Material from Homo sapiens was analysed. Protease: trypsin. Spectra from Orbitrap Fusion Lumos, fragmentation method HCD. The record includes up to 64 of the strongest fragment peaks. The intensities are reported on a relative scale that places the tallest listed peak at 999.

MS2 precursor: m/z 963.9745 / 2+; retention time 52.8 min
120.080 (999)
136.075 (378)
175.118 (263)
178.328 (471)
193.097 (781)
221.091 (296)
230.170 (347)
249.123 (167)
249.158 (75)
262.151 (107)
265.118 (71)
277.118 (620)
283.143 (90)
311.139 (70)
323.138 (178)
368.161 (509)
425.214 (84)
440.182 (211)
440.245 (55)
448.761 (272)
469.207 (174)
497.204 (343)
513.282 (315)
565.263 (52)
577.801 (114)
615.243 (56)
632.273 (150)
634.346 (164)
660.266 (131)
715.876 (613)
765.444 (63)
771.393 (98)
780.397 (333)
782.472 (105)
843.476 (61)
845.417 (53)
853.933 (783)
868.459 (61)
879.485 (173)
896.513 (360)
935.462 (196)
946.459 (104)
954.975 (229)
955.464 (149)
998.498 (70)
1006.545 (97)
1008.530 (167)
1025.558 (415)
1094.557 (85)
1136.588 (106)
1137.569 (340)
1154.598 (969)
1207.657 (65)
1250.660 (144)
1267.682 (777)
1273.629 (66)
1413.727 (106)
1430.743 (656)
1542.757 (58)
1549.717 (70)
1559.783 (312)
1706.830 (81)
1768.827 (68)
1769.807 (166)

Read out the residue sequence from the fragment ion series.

The precursor ion (m/z 963.9745, charge 2+) has a neutral mass of 1925.934 Da.

Series: y; read from: C-terminus; start: water plus a proton (19.018):
y1 175.118: +156.100 = R
y2 262.151: +87.033 = S
y3 425.214: +163.063 = Y
y4 782.472: +357.258 = K(+229.16)
y5 896.513: +114.041 = N
y6 1025.558: +129.045 = E
y7 1154.598: +129.040 = E
y8 1267.682: +113.084 = L/I
y9 1430.743: +163.061 = Y
y10 1559.783: +129.040 = E
Gap between the last y ion and the whole peptide (MH+): 367.16 = a stretch of undetermined residues

b series, N-terminal end first, starting from the mass of a proton (1.007):
b2 221.091: +220.084 = maybe G + Y; order not shown
b3 368.161: +147.070 = F
b4 497.204: +129.043 = E
b5 660.266: +163.062 = Y

The steps fix [gap 220.084]FEYLEENK[TMT6plex]YSR, where a mass stands for residues that they leave open. L = Leu or Ile.

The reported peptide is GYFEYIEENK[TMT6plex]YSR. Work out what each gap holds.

Gap 220.084 -> GY (220.085)
The whole peptide comes to 1925.936 Da, against 1925.934 measured.

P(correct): 99%
Peak annotations:
imm(F)	120.080
imm(Y)	136.075
y1	175.118
a2	193.097
b2	221.091
whole tag	230.170
internal FE-CO	249.123
y2	262.151
internal FE	277.118
internal YF-CO	283.143
internal YF	311.139
b3	368.161
y3	425.214
internal YFE	440.182
a4	469.207
b4	497.204
y6 2+	513.282
y7 2+	577.801
a5	632.273
y8 2+	634.346
b5	660.266
y9 2+	715.876
y4-NH3	765.444
y10-H2O 2+	771.393
y10 2+	780.397
y4	782.472
y11-NH3 2+	845.417
y11 2+	853.933
y5-NH3	879.485
y5	896.513
y12 2+	935.462
precursor-H2O 2+	954.975
precursor-NH3 2+	955.464
y6-NH3	1008.530
y6	1025.558
y7-H2O	1136.588
y7-NH3	1137.569
y7	1154.598
y8-NH3	1250.660
y8	1267.682
y9-NH3	1413.727
y9	1430.743
y10-NH3	1542.757
y10	1559.783